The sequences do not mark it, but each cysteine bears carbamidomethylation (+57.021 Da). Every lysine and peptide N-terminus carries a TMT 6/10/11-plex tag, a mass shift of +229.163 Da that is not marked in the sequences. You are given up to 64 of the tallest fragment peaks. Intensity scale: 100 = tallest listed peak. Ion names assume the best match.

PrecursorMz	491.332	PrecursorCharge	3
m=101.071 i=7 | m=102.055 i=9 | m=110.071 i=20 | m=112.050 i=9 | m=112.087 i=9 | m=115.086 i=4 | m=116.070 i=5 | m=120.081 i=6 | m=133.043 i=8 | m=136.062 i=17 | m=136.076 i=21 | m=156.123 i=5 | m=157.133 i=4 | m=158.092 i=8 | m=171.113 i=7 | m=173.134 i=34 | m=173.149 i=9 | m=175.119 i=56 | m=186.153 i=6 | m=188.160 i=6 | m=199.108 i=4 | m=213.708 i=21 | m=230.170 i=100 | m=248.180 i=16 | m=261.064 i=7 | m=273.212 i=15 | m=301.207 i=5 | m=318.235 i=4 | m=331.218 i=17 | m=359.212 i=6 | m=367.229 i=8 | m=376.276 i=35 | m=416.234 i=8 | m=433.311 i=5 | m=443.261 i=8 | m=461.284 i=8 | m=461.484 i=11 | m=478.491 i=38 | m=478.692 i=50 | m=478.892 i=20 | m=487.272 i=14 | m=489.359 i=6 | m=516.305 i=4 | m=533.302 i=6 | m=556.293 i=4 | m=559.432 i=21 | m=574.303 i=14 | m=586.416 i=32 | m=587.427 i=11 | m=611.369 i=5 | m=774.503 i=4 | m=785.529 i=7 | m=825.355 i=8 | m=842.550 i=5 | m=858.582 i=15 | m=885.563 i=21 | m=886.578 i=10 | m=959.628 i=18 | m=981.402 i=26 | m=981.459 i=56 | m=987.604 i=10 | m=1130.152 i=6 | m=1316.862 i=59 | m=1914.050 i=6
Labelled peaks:
mz,ion
230.170,intact tag
376.276,y1
586.416,y3
559.432,a1
885.563,y6
858.582,a4
587.427,b1
886.578,b4
785.529,b3
489.359,y2
Top candidate: KPTTPLK [90%]
Modifications: only the fixed ones | Monoisotopic mass: 1470.9742 Da | Backbone bonds with an ion: 5 of 6 | From protein: B-cell linker protein (BLNK, Q8WV28) | Position in protein: 251-257 | Neutral mass: 1470.974 Da | Order taken from the database: P2-T3

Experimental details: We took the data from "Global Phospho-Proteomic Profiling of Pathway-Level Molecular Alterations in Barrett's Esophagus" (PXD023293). Sampled organism(s): Homo sapiens. The sample: material: esophageal biopsy; multiplexed: Barrett's esophagus, paired adjacent normal and non-Barrett's control biopsies. enzyme=trypsin. Instrument for these spectra: Q Exactive HF-X. Fragment m/z values are singly charged equivalents where a charge could be assigned, and as recorded otherwise.